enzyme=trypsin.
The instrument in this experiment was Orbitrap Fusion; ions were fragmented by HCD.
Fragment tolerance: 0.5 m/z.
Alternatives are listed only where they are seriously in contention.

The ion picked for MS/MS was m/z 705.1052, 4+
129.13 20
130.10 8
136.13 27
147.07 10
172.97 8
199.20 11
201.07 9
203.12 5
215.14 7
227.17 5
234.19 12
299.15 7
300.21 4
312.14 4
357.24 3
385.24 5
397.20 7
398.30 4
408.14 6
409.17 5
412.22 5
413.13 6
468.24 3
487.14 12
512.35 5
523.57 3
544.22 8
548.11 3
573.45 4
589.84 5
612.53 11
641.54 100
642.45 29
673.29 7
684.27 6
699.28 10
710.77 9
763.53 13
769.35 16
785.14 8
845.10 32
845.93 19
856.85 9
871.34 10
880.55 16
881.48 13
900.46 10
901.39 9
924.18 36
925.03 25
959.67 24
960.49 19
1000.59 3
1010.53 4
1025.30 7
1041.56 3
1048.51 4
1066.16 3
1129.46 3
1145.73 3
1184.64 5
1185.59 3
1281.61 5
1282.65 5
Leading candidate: unknown
Observed mass: 2816.392 Da